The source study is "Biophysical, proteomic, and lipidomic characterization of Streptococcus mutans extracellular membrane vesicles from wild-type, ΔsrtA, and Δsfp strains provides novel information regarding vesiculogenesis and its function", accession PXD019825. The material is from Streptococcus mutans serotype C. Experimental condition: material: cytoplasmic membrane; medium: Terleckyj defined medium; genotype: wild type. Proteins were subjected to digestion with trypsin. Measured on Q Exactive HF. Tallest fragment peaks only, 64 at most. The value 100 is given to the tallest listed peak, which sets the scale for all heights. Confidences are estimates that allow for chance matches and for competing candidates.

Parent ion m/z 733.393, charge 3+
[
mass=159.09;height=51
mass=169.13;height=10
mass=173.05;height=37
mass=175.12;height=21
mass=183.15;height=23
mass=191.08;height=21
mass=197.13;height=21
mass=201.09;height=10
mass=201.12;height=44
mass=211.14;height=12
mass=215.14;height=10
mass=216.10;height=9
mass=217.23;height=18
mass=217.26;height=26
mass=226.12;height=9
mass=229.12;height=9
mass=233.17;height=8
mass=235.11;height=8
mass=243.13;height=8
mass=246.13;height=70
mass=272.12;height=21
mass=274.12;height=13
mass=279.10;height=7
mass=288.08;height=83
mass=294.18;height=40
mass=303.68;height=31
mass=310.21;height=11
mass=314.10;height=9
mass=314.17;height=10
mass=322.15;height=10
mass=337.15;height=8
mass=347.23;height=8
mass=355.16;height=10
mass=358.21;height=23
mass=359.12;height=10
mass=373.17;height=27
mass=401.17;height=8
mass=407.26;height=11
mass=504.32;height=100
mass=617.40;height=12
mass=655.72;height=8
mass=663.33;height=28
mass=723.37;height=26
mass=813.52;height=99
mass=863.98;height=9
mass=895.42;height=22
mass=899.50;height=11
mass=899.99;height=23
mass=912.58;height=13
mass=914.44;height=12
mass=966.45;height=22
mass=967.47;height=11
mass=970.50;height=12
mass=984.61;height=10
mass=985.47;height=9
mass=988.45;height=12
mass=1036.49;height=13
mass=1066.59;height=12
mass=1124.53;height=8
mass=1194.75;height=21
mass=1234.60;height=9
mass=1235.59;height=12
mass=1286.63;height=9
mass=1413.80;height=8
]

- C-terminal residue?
  It is lysine (K).

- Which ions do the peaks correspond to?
  294.18 is y2+ +FK | 407.26 is y3+ +I | 504.32 is y4+ +P | 617.40 is y5+ +L | 813.52 is y7+ +PV | 912.58 is y8+ +V | 1413.80 is y12+ | 863.98 is y15++ +AEI | 899.50 is y16++ +A | 173.05 is b2+ +GD | 288.08 is b3+ +D | 401.17 is b4+ +L | 373.17 is a4+ | 272.12 is int(AAE) | 310.21 is int(PVL) | 314.17 is int(AEI) | 358.21 is int(PIF)

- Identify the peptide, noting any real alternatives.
  GDDLAAEIEEDKVPVLPIFK
Reliability: 99%

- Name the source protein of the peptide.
  Phosphoribosylformylglycinamidine cyclo-ligase (purM, Q8DWL1), residues 261 to 280.

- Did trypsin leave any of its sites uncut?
  The peptide has 1, after K12.

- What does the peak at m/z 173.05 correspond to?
  m/z 173.05 = b2+; the first 2 residues (GD), charge 1+.